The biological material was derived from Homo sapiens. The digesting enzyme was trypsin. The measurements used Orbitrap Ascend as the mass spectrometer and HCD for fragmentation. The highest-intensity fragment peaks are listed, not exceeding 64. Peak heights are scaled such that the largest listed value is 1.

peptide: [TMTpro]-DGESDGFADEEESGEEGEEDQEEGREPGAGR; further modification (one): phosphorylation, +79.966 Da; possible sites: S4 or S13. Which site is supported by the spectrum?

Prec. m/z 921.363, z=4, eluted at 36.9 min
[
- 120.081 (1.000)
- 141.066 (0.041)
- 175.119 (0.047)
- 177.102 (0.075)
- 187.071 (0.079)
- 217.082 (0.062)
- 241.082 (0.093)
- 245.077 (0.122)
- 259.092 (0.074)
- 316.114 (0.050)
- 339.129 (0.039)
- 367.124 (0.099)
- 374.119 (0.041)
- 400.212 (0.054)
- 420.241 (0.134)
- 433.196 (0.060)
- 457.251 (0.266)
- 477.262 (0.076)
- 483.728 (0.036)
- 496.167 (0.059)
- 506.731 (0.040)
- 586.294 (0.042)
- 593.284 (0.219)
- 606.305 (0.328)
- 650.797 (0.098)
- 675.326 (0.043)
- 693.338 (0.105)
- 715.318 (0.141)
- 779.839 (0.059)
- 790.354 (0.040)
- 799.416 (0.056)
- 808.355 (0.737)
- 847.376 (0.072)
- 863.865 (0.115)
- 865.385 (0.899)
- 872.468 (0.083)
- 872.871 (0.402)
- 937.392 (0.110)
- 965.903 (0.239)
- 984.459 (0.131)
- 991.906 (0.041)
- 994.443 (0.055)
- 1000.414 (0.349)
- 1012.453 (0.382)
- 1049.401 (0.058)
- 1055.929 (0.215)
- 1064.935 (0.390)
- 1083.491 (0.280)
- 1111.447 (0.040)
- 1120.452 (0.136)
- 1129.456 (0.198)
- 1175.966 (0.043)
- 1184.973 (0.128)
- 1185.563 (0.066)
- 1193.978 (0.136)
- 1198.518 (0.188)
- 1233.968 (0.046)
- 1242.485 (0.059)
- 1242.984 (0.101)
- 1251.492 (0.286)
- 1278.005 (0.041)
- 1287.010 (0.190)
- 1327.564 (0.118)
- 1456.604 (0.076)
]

So it is S13: [TMTpro]-DGESDGFADEEES[Phospho]GEEGEEDQEEGREPGAGR. Ion(s) b6 at 865.385, b7 at 1012.453 and b8 at 1083.491: match for S13, no match for S4.

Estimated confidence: very strong, 99%
What each peak is: 175.119 (y1), 457.251 (y5), 586.294 (y6), 799.416 (y8), 400.212 (y8 2+), 1185.563 (y11), 593.284 (y11 2+), 650.797 (y12 2+), 715.318 (y13 2+), 779.839 (y14 2+), 872.871 (y16 2+), 937.392 (y17 2+), 965.903 (y18 2+), 1049.401 (y19 2+), 420.241 (b1), 477.262 (b2), 606.305 (b3), 693.338 (b4), 865.385 (b6), 1012.453 (b7), 1083.491 (b8), 1198.518 (b9), 1327.564 (b10), 1456.604 (b11), 863.865 (y16-H2O 2+), 1000.414 (y19-H3PO4 2+), 1064.935 (y20-H3PO4 2+), 1129.456 (y21-H3PO4 2+), 1193.978 (y22-H3PO4 2+), 1233.968 (y22-H2O 2+), 1251.492 (y23-H3PO4 2+), 1287.010 (y24-H3PO4 2+), 675.326 (b4-H2O), 790.354 (b5-H2O), 847.376 (b6-H2O), 994.443 (b7-H2O), 984.459 (a7), 187.071 (int GE), 217.082 (int ES), 241.082 (int EE-H2O), 245.077 (int DE), 259.092 (int EE), 316.114 (int ADE), 374.119 (int DEE), 120.081 (F immonium)